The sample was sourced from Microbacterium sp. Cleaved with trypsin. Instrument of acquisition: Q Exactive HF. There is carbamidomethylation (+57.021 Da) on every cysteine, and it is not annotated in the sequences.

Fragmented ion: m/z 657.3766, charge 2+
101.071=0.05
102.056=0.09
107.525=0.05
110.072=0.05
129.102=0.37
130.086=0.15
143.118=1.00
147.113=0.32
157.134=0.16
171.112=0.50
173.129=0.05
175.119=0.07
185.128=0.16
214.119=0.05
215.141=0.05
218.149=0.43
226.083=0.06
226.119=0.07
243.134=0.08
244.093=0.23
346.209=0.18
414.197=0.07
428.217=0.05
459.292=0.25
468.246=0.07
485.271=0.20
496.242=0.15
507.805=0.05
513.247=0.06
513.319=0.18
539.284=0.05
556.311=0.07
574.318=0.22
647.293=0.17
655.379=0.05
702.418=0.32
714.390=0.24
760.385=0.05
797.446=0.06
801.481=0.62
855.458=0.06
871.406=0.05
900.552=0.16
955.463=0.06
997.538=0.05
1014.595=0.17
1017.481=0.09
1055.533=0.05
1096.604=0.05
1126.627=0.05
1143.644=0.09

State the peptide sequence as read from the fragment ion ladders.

Given a precursor m/z of 657.3766 and a charge of 2+, the neutral mass equals 1312.739 Da.

y ions in order from the C-terminus, measured from water plus a proton (19.018):
y1 147.113: +128.095 = K
y2 218.149: +71.036 = A
y3 346.209: +128.060 = Q
y4 459.292: +113.083 = L/I
y5 574.318: +115.026 = D
y6 702.418: +128.100 = K
y7 801.481: +99.063 = V
y8 900.552: +99.071 = V
y9 1014.595: +114.043 = N
y10 1143.644: +129.049 = E
MH+ - last y ion: 170.10 = possibly A + V, or G + L/I

The b series is read from the N-terminus and starts from a proton (1.007):
b2 171.112: +170.105 = possibly A + V, or G + L/I
b4 414.197: +243.085 = possibly D + Q, or E + N, or G + W
b? 855.458: +441.261 = a stretch of undetermined residues
b? 1096.604: +241.146 = possibly L/I + Q
Going from the last b ion to the whole peptide (MH+ minus water): 199.13 = possibly A + K

So far the sequence reads [170.105]ENVVKDLQAK, with masses in place of the unread parts. Leu and Ile weigh the same, so both are written L.

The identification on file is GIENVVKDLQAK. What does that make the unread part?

- GI: calculated 170.106, observed 170.105
The whole peptide comes to 1312.735 Da, against 1312.739 measured.

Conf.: confident, 99%
Peak identities: 101.071 imm(Q) | 102.056 imm(E) | 129.102 y1-H2O | 130.086 y1-NH3 | 143.118 a2 | 147.113 y1 | 171.112 b2 | 214.119 internal NV | 215.141 internal IE-CO | 218.149 y2 | 226.083 internal EN-H2O | 243.134 internal IE | 244.093 internal EN | 346.209 y3 | 414.197 b4 | 428.217 internal DLQA | 459.292 y4 | 485.271 internal KDLQ | 496.242 b5-NH3 | 507.805 y9^2 | 556.311 y5-H2O | 574.318 y5 | 702.418 y6 | 801.481 y7 | 855.458 b8 | 900.552 y8 | 1014.595 y9 | 1096.604 b10 | 1126.627 y10-NH3 | 1143.644 y10